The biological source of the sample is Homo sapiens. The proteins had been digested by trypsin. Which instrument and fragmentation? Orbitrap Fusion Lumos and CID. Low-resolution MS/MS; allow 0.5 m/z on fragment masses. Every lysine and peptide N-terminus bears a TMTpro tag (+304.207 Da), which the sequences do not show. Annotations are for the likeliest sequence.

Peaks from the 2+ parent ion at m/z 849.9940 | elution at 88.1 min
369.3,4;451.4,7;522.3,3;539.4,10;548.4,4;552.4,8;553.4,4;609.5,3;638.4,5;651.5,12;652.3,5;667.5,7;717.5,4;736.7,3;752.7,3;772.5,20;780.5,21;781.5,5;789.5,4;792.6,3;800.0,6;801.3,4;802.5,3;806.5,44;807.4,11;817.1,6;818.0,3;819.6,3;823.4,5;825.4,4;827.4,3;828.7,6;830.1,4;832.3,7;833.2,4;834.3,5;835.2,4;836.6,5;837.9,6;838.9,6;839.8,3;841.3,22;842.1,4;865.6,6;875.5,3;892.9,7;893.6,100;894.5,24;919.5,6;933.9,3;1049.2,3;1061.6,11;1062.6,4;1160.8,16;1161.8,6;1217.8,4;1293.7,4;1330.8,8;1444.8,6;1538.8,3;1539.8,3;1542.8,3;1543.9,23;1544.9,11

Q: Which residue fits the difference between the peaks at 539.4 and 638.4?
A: With a residue mass of 99.1, valine (V) matches the gap of 99.0.

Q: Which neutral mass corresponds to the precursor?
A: Taking the proton mass 1.00728 off the m/z and then multiplying by 2 gives 1697.973 Da.

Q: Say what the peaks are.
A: y3 (369.3), y5 (539.4), y6 (638.4), y8 (806.5), y9 (919.5), b3 (667.5), b4 (780.5), b5 (893.6), b7 (1061.6), b8 (1160.8), b9 (1217.8), b10 (1330.8), b11 (1444.8), b12 (1543.9), y5-NH3 (522.3), y8-NH3 (789.5), b5-H2O (875.5), a5 (865.6), parent-H2O²⁺ (841.3), b4 13C (781.5), y8 13C (807.4), b5 13C (894.5), b7 13C (1062.6), b8 13C (1161.8), b12 13C (1544.9)

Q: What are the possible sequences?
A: {"TFNLIPAVGLNVH": "secure"}